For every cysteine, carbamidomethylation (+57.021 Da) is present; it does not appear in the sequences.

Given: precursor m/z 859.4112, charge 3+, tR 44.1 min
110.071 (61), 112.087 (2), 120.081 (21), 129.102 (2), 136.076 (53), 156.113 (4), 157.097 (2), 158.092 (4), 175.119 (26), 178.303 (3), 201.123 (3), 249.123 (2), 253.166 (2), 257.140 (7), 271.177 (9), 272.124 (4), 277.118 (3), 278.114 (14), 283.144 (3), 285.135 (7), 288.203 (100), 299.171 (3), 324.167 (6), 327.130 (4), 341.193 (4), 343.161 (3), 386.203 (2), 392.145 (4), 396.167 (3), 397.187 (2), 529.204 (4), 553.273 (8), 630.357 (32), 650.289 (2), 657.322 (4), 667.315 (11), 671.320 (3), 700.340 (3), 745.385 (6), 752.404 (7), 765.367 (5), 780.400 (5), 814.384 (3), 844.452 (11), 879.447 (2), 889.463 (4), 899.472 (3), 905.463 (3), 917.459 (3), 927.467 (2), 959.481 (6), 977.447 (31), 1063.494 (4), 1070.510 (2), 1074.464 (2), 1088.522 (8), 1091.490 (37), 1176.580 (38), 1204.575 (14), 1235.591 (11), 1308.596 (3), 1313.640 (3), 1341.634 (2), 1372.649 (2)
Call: GGYFPSRPDNIHFEDVDGVADIR - secure, 99%
Modifications: none; Chemical formula: C114H166N32O37; Theoretical neutral mass: 2575.2092 Da; Intensity explained: 88%; Bonds covered: 13 of 22; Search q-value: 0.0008; From protein: Tyrosinase copper-binding domain-containing protein (O3P69_015327, A0AAW0T520)
Peak identities:
110.071 61 H immonium
112.087 2 R-NH3 immonium
120.081 21 F immonium
129.102 2 int(GV-CO)
136.076 53 Y immonium
156.113 4 n/a
157.097 2 int(GV)
158.092 4 y_1-NH3
175.119 26 y_1
178.303 3 n/a
201.123 3 n/a
249.123 2 int(FE-CO)
253.166 2 n/a
257.140 7 int(HF-CO)
271.177 9 y_2-NH3
272.124 4 int(VDG)
277.118 3 int(FE)
278.114 14 b_3
283.144 3 n/a
285.135 7 int(HF)
288.203 100 y_2
299.171 3 n/a
324.167 6 n/a
327.130 4 int(PDN)
341.193 4 int(PSR)
343.161 3 int(DNI)
386.203 2 y_3-NH3
392.145 4 int(FED)
396.167 3 n/a
397.187 2 n/a
529.204 4 int(HFED)
553.273 8 int(PSRPD)
630.357 32 y_6
650.289 2 n/a
657.322 4 n/a
667.315 11 int(PSRPDN)
671.320 3 b_12++
700.340 3 n/a
745.385 6 y_7
752.404 7 n/a
765.367 5 b_7
780.400 5 n/a
814.384 3 n/a
844.452 11 y_8
879.447 2 n/a
889.463 4 n/a
899.472 3 n/a
905.463 3 n/a
917.459 3 n/a
927.467 2 n/a
959.481 6 y_9
977.447 31 b_9
1063.494 4 a_10
1070.510 2 y_10-H2O
1074.464 2 b_10-NH3
1088.522 8 y_10
1091.490 37 b_10
1176.580 38 a_11
1204.575 14 b_11
1235.591 11 y_11
1308.596 3 n/a
1313.640 3 a_12
1341.634 2 b_12
1372.649 2 y_12

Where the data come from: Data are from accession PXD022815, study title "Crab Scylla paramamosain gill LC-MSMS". The origin of the sample is Scylla paramamosain. The protein sample was treated with trypsin for digestion. Precursors were fragmented using HCD; instrument: Orbitrap Fusion Lumos.